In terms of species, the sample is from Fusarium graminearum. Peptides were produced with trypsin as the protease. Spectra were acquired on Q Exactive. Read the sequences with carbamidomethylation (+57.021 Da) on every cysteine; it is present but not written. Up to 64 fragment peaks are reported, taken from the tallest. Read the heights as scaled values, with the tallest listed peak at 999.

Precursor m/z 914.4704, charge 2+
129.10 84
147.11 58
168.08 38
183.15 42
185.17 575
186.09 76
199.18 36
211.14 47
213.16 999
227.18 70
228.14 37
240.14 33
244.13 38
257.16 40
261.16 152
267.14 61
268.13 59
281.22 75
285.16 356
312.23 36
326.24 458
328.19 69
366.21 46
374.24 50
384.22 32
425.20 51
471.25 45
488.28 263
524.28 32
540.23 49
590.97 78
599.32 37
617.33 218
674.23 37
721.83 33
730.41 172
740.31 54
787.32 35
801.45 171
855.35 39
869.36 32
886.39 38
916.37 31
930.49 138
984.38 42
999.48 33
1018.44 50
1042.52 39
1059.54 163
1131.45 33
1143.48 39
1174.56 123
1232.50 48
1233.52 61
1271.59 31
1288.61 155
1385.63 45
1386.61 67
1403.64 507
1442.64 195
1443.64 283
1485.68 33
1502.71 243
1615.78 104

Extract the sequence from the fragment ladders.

Precursor m/z 914.4704, charge 2+, neutral mass 1826.926 Da.

Series: y; read from: C-terminus; start: water plus a proton (19.018):
y1 147.11: +128.09 = K
y2 261.16: +114.05 = N
y3 374.24: +113.08 = L/I
y4 488.28: +114.04 = N
y5 617.33: +129.05 = E
y6 730.41: +113.08 = L/I
y7 801.45: +71.04 = A
y8 930.49: +129.04 = E
y9 1059.54: +129.05 = E
y10 1174.56: +115.02 = D
y11 1288.61: +114.05 = N
y12 1403.64: +115.03 = D
y13 1502.71: +99.07 = V
y14 1615.78: +113.07 = L/I
Between the last y ion and the whole peptide (MH+): 212.15 = a gap (could be L/I + V, in either order)

The b series goes from the N-terminus, and its starting value is a proton (1.007):
b2 213.16: +212.15 = a gap (could be L/I + V, in either order)
b3 326.24: +113.08 = L/I

From these steps alone: <gap 212.15>LVDNDEEALENLNK. L = Leu or Ile.

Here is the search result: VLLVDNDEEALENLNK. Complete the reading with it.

Gap 212.15 -> VL (212.152)
The peptide's calculated mass is 1826.926 Da.

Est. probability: 0.99
Ions assigned: {"y1 +K": 147.11, "y2 +N": 261.16, "y3 +L": 374.24, "y4 +N": 488.28, "y5 +E": 617.33, "y6 +L": 730.41, "y7 +A": 801.45, "y8 +E": 930.49, "y9 +E": 1059.54, "y10 +D": 1174.56, "y11 +N": 1288.61, "y12 +D": 1403.64, "y13 +V": 1502.71, "y14 +L": 1615.78, "b2 +VL": 213.16, "b3 +L": 326.24, "y1-H2O": 129.10, "y2-NH3": 244.13, "y4-NH3": 471.25, "y5-H2O": 599.32, "y9-NH3": 1042.52, "y11-NH3": 1271.59, "y12-H2O": 1385.63, "y12-NH3": 1386.61, "y13-NH3": 1485.68, "a2": 185.17, "internal LL-CO": 199.18, "internal LL": 227.18, "internal NL": 228.14, "internal LVD": 328.19}